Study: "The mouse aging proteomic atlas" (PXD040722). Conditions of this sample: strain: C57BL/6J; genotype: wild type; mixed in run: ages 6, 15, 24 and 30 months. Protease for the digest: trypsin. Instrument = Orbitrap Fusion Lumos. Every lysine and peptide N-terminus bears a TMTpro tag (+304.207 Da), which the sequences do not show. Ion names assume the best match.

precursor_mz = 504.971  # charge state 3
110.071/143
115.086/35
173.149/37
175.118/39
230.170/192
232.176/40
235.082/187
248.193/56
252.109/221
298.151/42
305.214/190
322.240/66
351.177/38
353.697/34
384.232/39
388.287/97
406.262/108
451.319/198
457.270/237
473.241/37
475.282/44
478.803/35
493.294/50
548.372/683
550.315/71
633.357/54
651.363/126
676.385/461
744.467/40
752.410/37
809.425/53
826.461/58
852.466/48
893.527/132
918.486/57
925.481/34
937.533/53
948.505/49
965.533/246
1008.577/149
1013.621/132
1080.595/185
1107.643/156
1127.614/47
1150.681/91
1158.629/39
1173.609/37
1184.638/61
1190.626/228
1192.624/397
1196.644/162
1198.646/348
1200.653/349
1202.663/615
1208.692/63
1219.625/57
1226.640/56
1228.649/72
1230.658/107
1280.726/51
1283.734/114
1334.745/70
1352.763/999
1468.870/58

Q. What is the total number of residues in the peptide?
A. Peptide length = 9 residues.

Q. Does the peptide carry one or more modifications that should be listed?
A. No, there is none to report.

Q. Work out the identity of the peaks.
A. tag ion 305.214, b1 406.262, y1 451.319, b2-H2O 475.282, b2 493.294, y2 548.372, b3 550.315, b4-H2O 633.357, b4 651.363, y4-NH3 744.467, b5 752.410, b6 809.425, a7 937.533, b7-NH3 948.505, b7 965.533, y8 1107.643

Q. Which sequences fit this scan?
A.
  TSGTTGRPK	near certain, 99%

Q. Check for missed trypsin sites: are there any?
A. Count: 0.

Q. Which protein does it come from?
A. Malonate--CoA ligase ACSF3, mitochondrial (Acsf3, Q3URE1), residues 202 to 210.

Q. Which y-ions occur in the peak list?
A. y1, y2 and y8.

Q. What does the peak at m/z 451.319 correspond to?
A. m/z 451.319 is identified as y1, representing the last residue (K), charge 1+.